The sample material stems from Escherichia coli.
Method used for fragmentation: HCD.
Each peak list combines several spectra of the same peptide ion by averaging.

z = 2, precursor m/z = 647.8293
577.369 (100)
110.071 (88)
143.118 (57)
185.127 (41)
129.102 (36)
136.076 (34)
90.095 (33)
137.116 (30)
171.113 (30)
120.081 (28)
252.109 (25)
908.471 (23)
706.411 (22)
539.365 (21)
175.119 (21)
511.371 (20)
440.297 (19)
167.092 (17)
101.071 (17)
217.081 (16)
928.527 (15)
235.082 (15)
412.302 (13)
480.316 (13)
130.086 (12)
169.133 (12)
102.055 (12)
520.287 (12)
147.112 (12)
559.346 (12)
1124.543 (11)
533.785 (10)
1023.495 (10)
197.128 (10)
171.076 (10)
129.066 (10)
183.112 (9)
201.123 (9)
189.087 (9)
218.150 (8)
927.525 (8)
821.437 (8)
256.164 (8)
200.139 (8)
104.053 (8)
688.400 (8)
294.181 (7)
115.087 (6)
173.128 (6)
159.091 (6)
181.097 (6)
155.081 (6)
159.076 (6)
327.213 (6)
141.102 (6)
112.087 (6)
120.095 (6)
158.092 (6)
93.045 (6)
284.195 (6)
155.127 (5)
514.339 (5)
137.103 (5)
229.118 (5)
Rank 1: AVTDSDEPPVVR[Label:13C(6)15N(4)] (99%)
PTMs: a heavy SILAC label on R12
Backbone bonds with an ion: 9 of 11
Source protein: Tryptophan--tRNA ligase (trpS, P00954)
Organism: Escherichia coli
Explained peaks: immonium E 102.055, a2 143.118, b2 171.113, y1 185.127, y2 284.195, PPV internal 294.181, y4 480.316, y5 577.369, y6-H2O 688.400, y6 706.411, y7 821.437, y8 908.471, y9 1023.495, y10 1124.543